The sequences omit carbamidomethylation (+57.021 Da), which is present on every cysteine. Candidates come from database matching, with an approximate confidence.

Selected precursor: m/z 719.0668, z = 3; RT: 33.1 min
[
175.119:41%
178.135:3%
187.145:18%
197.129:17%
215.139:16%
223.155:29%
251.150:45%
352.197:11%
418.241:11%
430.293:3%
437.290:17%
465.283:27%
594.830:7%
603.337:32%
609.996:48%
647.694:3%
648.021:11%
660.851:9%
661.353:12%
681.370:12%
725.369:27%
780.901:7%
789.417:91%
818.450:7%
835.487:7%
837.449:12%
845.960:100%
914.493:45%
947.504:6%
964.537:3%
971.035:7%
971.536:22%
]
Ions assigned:
| m/z | ion |
|---|---|
| 845.960 | y13^2 |
| 789.417 | y12^2 |
| 609.996 | y14^3 |
| 914.493 | y14^2 |
| 251.150 | LH internal |
| 175.119 | y1 |
| 603.337 | y9^2 |
| 223.155 | LH-CO internal |
| 725.369 | y11^2 |
| 465.283 | b4 |
| 187.145 | a2 |
| 437.290 | a4 |
| 197.129 | b2-H2O |
| 215.139 | b2 |
| 661.353 | b11^2 isotope |
| 681.370 | y16^3 |
| 837.449 | y13-NH3^2 |
| 352.197 | TLH internal |
| 418.241 | y6^2 |
| 660.851 | b11^2 |
| 971.035 | y15^2 |
| 835.487 | y6 |
| 594.830 | y9-NH3^2 |
| 818.450 | y6-NH3 |
| 780.901 | y12-NH3^2 |
| 947.504 | y7-NH3 |
| 647.694 | y15^3 |
| 964.537 | y7 |
| 430.293 | y3 |
Sequences that fit: {"ITLHLKEDQLEYLEVRR": "99%"}
PTMs: none
Elemental formula: C96H159N27O29
Calculated monoisotopic mass: 2154.1797 Da
Explained intensity: 95%
Protein: Heat shock protein 83-1 (LMXM_32_0312, E9B3L2)

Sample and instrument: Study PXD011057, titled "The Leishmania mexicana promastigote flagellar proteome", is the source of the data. Sample: Leishmania mexicana MHOM/GT/2001/U1103. The sample: run type: fraction series; time: promastigote stage; material: deflagellated cell bodies; extract: detergent-soluble (1% octylglucoside supernatant); fraction: gel slice 3. Proteolytic enzyme: trypsin. Measurements were performed with Q Exactive as the instrument.